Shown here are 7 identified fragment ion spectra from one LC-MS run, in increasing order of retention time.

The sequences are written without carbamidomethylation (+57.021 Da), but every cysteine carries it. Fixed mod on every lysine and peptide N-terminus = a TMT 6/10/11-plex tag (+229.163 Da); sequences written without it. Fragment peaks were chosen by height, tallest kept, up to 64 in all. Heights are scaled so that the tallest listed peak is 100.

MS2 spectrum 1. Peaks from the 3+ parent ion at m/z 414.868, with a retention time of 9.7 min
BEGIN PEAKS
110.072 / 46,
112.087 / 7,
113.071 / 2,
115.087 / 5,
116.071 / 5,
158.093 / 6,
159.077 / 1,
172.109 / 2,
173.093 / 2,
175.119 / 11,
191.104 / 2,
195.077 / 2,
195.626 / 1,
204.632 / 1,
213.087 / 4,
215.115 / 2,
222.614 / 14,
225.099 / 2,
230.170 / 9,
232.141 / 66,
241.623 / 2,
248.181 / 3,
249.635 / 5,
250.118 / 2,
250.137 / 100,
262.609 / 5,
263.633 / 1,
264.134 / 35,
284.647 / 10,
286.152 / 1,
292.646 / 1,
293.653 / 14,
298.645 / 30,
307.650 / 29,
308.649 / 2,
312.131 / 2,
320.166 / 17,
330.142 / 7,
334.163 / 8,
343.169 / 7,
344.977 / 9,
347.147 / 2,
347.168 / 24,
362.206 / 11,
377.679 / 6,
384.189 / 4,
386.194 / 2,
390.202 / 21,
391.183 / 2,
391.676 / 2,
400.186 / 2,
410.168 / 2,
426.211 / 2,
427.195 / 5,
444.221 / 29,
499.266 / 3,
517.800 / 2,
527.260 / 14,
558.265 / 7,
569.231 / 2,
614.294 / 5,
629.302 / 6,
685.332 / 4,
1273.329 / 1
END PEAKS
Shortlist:
#1 CHSANPN(deam)GR | 0.99
Ion assignments: 175.119 (y1+) | 232.141 (y2+) | 347.168 (y3+) | 444.221 (y4+) | 222.614 (y4++) | 558.265 (y5+) | 629.302 (y6+) | 427.195 (y8++) | 390.202 (b1+) | 527.260 (b2+) | 264.134 (b2++) | 614.294 (b3+) | 307.650 (b3++) | 685.332 (b4+) | 343.169 (b4++) | 400.186 (b5++) | 158.093 (y1-NH3+) | 215.115 (y2-NH3+) | 330.142 (y3-NH3+) | 426.211 (y4-H2O+) | 298.645 (b3-H2O++) | 334.163 (b4-H2O++) | 391.183 (b5-H2O++) | 391.676 (b5-NH3++) | 362.206 (a1+) | 499.266 (a2+) | 159.077 (internal SA) | 213.087 (internal PN(deam)) | 225.099 (internal HS) | 110.072 (imm. H) | 112.087 (imm. R-NH3) | 230.170 (tag ion)

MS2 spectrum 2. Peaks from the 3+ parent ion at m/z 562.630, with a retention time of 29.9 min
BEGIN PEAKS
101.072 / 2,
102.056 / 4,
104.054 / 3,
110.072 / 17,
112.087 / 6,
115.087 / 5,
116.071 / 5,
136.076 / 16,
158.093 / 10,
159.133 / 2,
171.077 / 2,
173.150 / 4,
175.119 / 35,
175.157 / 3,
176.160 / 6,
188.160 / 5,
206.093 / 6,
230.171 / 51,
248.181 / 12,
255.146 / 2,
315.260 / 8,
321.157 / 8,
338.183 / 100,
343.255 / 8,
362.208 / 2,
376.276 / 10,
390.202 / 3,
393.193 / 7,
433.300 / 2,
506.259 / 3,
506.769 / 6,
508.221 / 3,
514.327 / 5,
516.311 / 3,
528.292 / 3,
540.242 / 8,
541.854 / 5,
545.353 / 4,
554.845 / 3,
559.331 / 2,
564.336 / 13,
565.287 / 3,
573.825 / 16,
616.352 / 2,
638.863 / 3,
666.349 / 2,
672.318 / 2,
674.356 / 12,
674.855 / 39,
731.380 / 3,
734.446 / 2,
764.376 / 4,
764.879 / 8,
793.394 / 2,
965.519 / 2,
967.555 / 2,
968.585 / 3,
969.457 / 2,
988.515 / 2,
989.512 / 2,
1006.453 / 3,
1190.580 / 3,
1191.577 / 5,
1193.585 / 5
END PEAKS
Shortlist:
#1 ISEDKN(deam)SDYR | 0.99
Ion assignments: 175.119 (y1+) | 338.183 (y2+) | 540.242 (y4+) | 506.769 (y6++) | 672.318 (y9++) | 343.255 (b1+) | 559.331 (b3+) | 674.356 (b4+) | 516.311 (b5++) | 573.825 (b6++) | 674.855 (b8++) | 158.093 (y1-NH3+) | 321.157 (y2-NH3+) | 315.260 (a1+) | 102.056 (imm. E) | 112.087 (imm. R-NH3) | 136.076 (imm. Y) | 230.171 (tag ion)

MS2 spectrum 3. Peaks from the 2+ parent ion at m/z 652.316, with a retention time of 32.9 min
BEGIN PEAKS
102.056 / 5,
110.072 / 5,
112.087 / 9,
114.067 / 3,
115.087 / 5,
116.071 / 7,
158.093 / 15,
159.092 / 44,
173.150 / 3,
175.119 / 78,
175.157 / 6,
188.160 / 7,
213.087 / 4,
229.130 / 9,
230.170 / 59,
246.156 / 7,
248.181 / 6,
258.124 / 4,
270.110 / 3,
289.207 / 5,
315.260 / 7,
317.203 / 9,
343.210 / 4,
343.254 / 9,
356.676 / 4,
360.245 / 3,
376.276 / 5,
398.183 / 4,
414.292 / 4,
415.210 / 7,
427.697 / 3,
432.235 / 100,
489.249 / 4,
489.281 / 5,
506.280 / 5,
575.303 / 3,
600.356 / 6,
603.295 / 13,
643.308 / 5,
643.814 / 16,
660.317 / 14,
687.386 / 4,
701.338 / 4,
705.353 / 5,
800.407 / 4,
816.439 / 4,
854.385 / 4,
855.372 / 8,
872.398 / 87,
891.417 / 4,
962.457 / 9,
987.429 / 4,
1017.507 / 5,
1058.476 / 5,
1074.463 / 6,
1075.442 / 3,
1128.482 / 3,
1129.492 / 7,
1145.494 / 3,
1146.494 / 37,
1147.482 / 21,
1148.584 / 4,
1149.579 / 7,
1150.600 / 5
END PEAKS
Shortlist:
#1 SDGNGPDWAR | 0.99
Ion assignments: 175.119 (y1+) | 246.156 (y2+) | 701.338 (y6+) | 987.429 (y9+) | 317.203 (b1+) | 432.235 (b2+) | 489.249 (b3+) | 603.295 (b4+) | 660.317 (b5+) | 872.398 (b7+) | 1058.476 (b8+) | 158.093 (y1-NH3+) | 229.130 (y2-NH3+) | 415.210 (y3-NH3+) | 427.697 (y8-H2O++) | 854.385 (b7-H2O+) | 855.372 (b7-NH3+) | 289.207 (a1+) | 575.303 (a4+) | 643.308 (p-H2O++) | 213.087 (internal PD) | 258.124 (internal WA) | 270.110 (internal GPD) | 112.087 (imm. R-NH3) | 159.092 (imm. W) | 230.170 (tag ion)

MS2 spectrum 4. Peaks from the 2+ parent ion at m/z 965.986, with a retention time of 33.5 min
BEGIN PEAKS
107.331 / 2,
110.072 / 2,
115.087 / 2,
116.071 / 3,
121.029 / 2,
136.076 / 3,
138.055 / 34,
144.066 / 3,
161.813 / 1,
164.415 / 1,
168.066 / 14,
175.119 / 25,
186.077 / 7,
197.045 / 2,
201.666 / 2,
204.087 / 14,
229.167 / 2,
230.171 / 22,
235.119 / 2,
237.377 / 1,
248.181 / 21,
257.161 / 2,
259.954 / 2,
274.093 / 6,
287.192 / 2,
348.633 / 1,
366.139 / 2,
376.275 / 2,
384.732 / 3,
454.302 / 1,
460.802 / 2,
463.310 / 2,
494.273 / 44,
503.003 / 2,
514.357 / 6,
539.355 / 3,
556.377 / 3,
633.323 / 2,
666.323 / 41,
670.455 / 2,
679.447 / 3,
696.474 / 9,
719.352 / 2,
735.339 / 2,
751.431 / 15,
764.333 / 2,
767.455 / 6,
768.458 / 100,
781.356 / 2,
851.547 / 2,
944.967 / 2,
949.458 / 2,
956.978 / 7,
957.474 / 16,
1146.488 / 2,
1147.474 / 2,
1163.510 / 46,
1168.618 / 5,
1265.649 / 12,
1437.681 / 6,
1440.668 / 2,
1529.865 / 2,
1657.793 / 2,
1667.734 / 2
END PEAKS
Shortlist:
#1 GIRPDPGNNN(deam)GDGYVR | 0.99
Ion assignments: 175.119 (y1+) | 494.273 (y4+) | 666.323 (y6+) | 781.356 (y7+) | 1163.510 (y11+) | 287.192 (b1+) | 556.377 (b3+) | 768.458 (b5+) | 1265.649 (b10+) | 633.323 (b10++) | 719.352 (b12++) | 1657.793 (b14+) | 257.161 (y2-NH3+) | 1146.488 (y11-NH3+) | 539.355 (b3-NH3+) | 751.431 (b5-NH3+) | 956.978 (p-H2O++) | 957.474 (p-NH3++) | 136.076 (imm. Y) | 230.171 (tag ion)

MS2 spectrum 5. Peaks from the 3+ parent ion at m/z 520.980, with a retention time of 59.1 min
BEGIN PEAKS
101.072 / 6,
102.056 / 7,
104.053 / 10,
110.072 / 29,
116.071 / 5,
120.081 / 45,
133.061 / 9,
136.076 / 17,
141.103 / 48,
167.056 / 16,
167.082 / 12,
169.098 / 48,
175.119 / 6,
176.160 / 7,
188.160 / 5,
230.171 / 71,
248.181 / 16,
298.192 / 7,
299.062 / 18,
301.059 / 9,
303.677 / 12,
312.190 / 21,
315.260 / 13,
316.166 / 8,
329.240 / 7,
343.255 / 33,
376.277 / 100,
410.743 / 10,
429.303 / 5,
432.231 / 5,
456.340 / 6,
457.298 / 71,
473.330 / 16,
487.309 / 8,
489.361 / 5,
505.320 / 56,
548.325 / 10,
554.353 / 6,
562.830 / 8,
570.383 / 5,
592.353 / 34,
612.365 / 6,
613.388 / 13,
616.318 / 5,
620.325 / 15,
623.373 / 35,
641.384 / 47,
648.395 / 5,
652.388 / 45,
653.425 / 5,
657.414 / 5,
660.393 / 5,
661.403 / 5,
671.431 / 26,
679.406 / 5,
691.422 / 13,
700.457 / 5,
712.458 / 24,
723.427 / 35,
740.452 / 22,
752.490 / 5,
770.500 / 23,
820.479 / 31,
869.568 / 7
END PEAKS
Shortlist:
#1 LNPSVPAFEK at M+1 | 0.99
Ion assignments: 376.277 (y1+) | 505.320 (y2+) | 652.388 (y3+) | 723.427 (y4+) | 820.479 (y5+) | 410.743 (y5++) | 343.255 (b1+) | 457.298 (b2+) | 554.353 (b3+) | 641.384 (b4+) | 740.452 (b5+) | 487.309 (y2-H2O+) | 623.373 (b4-H2O+) | 315.260 (a1+) | 429.303 (a2+) | 613.388 (a4+) | 712.458 (a5+) | 141.103 (internal PA-CO) | 169.098 (internal PA) | 316.166 (internal PAF) | 102.056 (imm. E) | 120.081 (imm. F) | 230.171 (tag ion)

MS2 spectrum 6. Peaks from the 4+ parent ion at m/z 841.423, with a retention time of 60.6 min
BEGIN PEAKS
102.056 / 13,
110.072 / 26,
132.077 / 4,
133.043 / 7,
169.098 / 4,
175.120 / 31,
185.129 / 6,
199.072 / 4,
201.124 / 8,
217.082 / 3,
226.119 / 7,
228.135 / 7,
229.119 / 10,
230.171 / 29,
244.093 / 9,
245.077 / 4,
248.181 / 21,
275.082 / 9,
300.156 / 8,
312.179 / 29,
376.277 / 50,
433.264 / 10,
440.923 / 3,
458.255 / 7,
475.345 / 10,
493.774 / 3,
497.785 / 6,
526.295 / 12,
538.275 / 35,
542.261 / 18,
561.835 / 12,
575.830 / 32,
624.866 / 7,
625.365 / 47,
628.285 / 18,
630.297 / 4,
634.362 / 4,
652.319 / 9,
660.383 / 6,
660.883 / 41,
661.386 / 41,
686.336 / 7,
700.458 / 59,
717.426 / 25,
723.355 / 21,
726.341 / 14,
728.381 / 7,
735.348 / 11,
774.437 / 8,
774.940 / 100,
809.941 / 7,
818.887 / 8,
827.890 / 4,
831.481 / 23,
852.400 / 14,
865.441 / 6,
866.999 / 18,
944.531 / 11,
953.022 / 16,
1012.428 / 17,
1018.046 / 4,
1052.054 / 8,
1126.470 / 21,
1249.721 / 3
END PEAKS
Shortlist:
#1 YKDEGVVAIDLAGDESLNCEANPEHR at M+3 | 0.99
Ion assignments: 175.120 (y1+) | 312.179 (y2+) | 538.275 (y4+) | 652.319 (y5+) | 723.355 (y6+) | 852.400 (y7+) | 1012.428 (y8+) | 1126.470 (y9+) | 433.264 (b3++) | 497.785 (b4++) | 526.295 (b5++) | 575.830 (b6++) | 1249.721 (b7+) | 625.365 (b7++) | 660.883 (b8++) | 717.426 (b9++) | 774.940 (b10++) | 831.481 (b11++) | 866.999 (b12++) | 953.022 (b14++) | 1052.054 (b16-H2O++) | 185.129 (internal AI) | 199.072 (internal ES-H2O) | 201.124 (internal SL) | 217.082 (internal ES) | 228.135 (internal LN) | 229.119 (internal ID) | 244.093 (internal AGD) | 245.077 (internal DE) | 275.082 (internal NC) | 300.156 (internal AID) | 102.056 (imm. E) | 110.072 (imm. H) | 133.043 (imm. C(cam)) | 230.171 (tag ion) | 661.386 (b8++ iso1)

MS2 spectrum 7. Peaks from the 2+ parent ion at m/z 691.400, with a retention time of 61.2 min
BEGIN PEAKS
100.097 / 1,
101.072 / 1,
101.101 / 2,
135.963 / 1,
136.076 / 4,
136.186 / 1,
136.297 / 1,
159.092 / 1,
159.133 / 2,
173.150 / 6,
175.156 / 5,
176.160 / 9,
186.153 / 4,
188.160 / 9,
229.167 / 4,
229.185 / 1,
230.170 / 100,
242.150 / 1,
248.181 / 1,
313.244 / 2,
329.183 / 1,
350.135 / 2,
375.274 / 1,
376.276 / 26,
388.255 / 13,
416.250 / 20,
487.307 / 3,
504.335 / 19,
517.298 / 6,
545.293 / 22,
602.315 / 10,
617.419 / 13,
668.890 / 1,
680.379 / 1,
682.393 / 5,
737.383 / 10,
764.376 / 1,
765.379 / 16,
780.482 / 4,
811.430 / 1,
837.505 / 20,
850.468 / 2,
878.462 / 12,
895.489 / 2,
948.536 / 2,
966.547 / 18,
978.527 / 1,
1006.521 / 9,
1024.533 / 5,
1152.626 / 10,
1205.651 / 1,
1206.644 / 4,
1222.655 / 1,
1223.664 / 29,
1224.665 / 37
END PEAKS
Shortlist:
#1 WEGYLQK | 0.99
Ion assignments: 376.276 (y1+) | 504.335 (y2+) | 617.419 (y3+) | 780.482 (y4+) | 837.505 (y5+) | 966.547 (y6+) | 416.250 (b1+) | 545.293 (b2+) | 602.315 (b3+) | 765.379 (b4+) | 878.462 (b5+) | 1006.521 (b6+) | 487.307 (y2-NH3+) | 948.536 (y6-H2O+) | 388.255 (a1+) | 517.298 (a2+) | 737.383 (a4+) | 850.468 (a5+) | 978.527 (a6+) | 682.393 (p-H2O++) | 242.150 (internal LQ) | 350.135 (internal EGY) | 101.072 (imm. Q) | 136.076 (imm. Y) | 159.092 (imm. W) | 230.170 (tag ion)

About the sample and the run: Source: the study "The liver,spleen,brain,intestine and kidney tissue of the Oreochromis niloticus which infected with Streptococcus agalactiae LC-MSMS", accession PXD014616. The sample was prepared from Oreochromis niloticus niloticus. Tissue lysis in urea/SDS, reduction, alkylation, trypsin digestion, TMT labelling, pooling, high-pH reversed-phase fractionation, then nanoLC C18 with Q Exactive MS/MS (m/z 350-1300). Sample details: fraction: 5. Digestion was done with trypsin. Acquisition: HCD on Q Exactive.